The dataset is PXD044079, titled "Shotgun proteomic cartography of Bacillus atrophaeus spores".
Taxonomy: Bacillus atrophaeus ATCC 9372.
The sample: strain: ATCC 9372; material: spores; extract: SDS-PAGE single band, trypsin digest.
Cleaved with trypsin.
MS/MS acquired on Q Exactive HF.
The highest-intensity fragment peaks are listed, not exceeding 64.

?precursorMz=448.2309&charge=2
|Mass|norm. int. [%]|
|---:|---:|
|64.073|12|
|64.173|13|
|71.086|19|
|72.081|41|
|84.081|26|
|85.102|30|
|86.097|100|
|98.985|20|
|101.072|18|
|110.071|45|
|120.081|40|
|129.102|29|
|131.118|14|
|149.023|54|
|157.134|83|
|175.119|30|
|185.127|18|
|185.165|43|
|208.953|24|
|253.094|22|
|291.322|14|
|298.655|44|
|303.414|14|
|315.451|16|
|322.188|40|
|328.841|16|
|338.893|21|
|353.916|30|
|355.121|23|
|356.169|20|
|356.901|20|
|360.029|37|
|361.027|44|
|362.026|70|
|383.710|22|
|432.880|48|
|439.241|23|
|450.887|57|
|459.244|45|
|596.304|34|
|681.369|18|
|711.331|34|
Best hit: AIDHHFR (high, 99%)
Theoretical neutral mass: 894.4460 Da; Precursor error: +1.4 ppm; Matched intensity: 39%; Bonds covered: 5 of 6; Protein match: 3-hydroxyisobutyryl-CoA hydrolase (BATR1942_02830, A0ABN3Z7M7); Neutral mass: 894.447 Da; Residues the ladder does not order: A1-I2
Labelled peaks: 86.097 imm. L/I, 110.071 imm. H, 120.081 imm. F, 157.134 a2, 175.119 y1, 185.127 b2, 298.655 y4++, 322.188 y2, 356.169 y5++, 459.244 y3, 596.304 y4, 711.331 y5